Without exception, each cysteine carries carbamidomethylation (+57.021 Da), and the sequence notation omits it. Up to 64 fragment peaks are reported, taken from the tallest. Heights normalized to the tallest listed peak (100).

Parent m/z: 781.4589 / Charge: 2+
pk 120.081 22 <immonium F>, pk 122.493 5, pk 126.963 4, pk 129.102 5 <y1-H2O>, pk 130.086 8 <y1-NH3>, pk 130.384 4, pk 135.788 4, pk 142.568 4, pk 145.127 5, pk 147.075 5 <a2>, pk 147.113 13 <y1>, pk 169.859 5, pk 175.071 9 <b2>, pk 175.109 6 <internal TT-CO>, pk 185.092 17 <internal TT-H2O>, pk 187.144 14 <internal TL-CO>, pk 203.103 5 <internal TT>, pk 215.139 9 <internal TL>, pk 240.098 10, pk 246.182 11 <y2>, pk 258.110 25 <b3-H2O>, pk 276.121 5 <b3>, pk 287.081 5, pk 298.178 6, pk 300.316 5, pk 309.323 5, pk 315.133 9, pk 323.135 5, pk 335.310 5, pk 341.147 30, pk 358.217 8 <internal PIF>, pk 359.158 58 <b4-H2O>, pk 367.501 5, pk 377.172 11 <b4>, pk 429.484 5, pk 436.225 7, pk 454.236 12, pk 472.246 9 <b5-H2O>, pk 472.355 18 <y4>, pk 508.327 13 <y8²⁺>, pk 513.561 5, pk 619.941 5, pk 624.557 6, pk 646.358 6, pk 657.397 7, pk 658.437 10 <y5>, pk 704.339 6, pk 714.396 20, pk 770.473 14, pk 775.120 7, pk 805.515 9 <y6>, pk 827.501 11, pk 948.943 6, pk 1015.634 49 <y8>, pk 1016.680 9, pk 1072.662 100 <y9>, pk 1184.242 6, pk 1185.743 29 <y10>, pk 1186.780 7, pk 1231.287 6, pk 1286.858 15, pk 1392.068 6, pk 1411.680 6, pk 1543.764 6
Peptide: SSTTLGPIFWLLVK - almost certain
Modifications: none; Monoisotopic mass: 1560.8916 Da; Error: +7.5 ppm; Matched intensity: 62%; Source protein: Retinol dehydrogenase 13 (RDH13, Q8NBN7); Protein positions: 249-262; Protein's organism: Homo sapiens; Neutral mass: 1560.903 Da

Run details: Sample from Homo sapiens. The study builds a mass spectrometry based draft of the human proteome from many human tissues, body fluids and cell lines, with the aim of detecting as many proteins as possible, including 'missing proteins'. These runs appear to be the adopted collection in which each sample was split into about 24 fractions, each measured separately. The spectra were recorded with HCD fragmentation.